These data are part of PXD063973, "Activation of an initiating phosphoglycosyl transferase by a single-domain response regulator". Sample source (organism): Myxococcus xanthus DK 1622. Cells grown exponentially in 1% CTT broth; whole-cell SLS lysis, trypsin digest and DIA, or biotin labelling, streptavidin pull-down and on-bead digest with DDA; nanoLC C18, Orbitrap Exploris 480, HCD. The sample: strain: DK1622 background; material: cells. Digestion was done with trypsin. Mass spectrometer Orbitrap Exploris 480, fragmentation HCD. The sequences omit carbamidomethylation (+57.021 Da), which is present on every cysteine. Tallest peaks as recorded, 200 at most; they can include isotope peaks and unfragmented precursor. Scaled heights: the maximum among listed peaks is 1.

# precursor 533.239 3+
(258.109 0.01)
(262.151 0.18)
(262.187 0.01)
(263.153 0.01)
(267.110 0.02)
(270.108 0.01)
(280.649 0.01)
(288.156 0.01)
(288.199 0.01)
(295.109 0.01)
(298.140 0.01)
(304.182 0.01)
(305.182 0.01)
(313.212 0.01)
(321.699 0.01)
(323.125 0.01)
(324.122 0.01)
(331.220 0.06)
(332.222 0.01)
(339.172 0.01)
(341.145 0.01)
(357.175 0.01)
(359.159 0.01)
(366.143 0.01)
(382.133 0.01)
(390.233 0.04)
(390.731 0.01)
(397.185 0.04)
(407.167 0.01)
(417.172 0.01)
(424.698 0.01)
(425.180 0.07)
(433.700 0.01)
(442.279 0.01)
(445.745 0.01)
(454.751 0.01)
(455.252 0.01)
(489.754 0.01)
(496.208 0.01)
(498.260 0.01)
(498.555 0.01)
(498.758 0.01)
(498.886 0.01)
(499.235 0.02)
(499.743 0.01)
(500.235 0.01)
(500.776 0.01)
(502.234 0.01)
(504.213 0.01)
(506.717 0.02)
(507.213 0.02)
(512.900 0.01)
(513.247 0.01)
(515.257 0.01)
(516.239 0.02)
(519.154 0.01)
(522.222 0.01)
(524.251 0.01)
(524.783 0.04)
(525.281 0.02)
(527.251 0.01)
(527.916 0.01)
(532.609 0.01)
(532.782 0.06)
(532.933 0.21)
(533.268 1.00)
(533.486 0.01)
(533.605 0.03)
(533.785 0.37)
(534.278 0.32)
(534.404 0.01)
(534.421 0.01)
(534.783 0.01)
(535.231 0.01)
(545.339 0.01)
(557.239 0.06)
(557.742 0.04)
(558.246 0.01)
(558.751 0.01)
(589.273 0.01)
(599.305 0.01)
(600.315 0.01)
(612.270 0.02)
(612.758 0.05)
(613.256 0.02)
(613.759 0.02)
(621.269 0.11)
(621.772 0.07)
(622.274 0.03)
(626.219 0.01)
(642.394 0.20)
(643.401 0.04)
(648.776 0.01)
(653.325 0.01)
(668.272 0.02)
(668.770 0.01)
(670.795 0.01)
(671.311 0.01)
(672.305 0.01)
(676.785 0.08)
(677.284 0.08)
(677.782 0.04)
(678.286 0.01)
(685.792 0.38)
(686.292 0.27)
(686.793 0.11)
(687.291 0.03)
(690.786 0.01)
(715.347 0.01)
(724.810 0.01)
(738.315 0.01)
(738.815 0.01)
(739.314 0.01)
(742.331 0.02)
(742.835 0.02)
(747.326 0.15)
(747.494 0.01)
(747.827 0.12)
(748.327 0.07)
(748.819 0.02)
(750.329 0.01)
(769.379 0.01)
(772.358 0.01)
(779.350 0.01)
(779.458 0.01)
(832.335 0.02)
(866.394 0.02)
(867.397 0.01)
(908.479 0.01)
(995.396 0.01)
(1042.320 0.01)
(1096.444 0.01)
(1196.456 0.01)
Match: NIEQTYCENDRR, probability 0.99
Modified residues: only the fixed ones; Theoretical neutral mass: 1596.6951 Da; Share of listed intensity explained: 33%; From protein: Methionine--tRNA ligase (metG, Q1D8K2); Location: 121-132; Species: Myxococcus xanthus; Neutral mass: 1596.695 Da; Residues the ladder does not order: C7-E8, N9-D10
Ions assigned:
mz,ion
685.792,y10^2
686.292,y10^2+i
686.793,y10^2+2i
621.269,y9^2
676.785,y10-H2O^2
677.284,y10-H2O^2+i
621.772,y9^2+i
425.180,y6^2
331.220,y2
557.239,y8^2
612.758,y9-NH3^2
557.742,y8^2+i
677.782,y10-H2O^2+2i
687.291,y10^2+3i
622.274,y9^2+2i
506.717,y7^2
613.256,y9-NH3^2+i
832.335,y6-NH3
612.270,y9-H2O^2
613.759,y9-NH3^2+2i
507.213,y7^2+i
742.835,y11^2+i
742.331,y11^2
341.145,int EQT-H2O
678.286,y10-H2O^2+3i
558.246,y8^2+2i
357.175,b3
995.396,y7-NH3
258.109,int EQ
313.212,y2-H2O
332.222,y2+i
522.222,int EQTY
1096.444,y8-NH3
672.305,y5-NH3
558.751,y8^2+3i
359.159,int EQT
519.154,int CEND
280.649,y4^2